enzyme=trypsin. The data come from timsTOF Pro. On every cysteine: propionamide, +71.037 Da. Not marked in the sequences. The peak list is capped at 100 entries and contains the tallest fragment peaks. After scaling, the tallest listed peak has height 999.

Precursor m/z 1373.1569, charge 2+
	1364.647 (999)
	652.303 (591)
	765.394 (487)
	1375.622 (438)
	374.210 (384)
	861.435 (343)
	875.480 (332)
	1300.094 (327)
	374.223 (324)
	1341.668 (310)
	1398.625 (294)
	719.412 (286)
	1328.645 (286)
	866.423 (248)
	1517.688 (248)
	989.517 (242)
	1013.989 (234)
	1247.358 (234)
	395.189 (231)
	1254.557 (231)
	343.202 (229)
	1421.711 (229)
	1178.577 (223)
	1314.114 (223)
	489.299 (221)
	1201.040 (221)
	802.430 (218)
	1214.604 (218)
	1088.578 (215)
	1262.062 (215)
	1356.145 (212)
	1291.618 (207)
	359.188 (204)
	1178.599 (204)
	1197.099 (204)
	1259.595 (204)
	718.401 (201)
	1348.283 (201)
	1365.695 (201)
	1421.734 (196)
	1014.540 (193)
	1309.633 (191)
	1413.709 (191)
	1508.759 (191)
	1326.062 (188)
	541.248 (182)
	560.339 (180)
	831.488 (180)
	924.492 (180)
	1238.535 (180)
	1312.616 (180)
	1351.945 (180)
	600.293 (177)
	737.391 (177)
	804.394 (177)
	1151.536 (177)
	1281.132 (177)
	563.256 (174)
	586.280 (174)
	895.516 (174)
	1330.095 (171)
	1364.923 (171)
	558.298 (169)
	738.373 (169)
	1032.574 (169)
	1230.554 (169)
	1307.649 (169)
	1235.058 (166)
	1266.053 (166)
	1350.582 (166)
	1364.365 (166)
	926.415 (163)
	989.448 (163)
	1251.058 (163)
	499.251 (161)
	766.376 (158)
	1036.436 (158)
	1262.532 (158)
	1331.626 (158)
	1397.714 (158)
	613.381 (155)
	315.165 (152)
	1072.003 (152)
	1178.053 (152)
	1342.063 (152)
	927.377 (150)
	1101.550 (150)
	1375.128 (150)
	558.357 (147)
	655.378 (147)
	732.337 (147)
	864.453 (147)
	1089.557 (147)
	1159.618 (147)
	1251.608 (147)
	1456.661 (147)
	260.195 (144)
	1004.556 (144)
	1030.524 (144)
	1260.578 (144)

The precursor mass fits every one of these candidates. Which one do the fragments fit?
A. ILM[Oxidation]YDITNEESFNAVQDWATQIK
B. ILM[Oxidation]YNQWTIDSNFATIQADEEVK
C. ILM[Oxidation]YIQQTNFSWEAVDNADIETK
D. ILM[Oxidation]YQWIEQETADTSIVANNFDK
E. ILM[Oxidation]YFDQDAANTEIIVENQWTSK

The answer is A, ILM[Oxidation]YDITNEESFNAVQDWATQIK. Per candidate, the matched b and y ions number 11 for A, 2 for B, 1 for C, 1 for D and 1 for E.

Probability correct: 99%
Peak annotations:
  260.195 y_2
  489.299 y_4
  560.339 y_5
  861.435 y_7
  989.517 y_8
  1088.578 y_9
  1159.618 y_10
  374.210 b_3
  652.303 b_5
  765.394 b_6
  866.423 b_7
  1178.053 y_20-NH3++
  1251.058 y_21-H2O++
  802.430 b_7-CH4SO
  737.391 a_6
  1364.647 prec-NH3++